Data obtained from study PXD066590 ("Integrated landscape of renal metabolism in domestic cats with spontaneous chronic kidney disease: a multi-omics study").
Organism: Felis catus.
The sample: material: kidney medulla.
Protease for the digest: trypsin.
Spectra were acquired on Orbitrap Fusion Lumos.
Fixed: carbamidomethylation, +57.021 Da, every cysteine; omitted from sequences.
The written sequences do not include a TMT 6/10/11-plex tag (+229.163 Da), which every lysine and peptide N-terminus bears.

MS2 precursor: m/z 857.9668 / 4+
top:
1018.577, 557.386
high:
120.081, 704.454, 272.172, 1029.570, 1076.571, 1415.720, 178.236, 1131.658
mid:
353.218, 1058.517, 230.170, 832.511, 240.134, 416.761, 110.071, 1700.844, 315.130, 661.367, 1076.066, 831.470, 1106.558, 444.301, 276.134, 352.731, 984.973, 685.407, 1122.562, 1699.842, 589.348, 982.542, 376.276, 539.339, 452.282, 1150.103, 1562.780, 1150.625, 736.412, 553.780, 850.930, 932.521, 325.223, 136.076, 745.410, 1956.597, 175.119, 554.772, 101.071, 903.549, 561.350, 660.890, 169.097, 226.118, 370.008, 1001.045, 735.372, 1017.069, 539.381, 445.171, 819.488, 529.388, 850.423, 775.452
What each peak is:
175.119,y1 +R
272.172,y2 +P
661.367,y5 +FLE
831.470,y7 +GL
932.521,y8 +T
1029.570,y9 +P
1415.720,y13
1562.780,y14 +F
1699.842,y15 +H
850.423,y15++
1076.066,y20++
444.301,b2 +LT
557.386,b3 +L
704.454,b4 +F
832.511,b5 +Q
903.549,b6 +A
1018.577,b7 +D
1131.658,b8 +L
539.381,b3-H2O
529.388,a3
169.097,int PA
240.134,int PAA
276.134,int FQ
315.130,int QAD
353.218,int PAAL
589.348,int PAALVH
101.071,immonium Q
110.071,immonium H
120.081,immonium F
230.170,cleaved tag
850.930,y15++ isotope
1076.571,y20++ isotope
1700.844,y15 isotope
Possible peptides:
1) LTLFQADLFPAALVHFGAEEPTGLFLEPR, probability 99%
Intensity explained: 69%
Backbone bonds with an ion: 17 of 28
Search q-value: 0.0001
Neutral mass: 3427.838 Da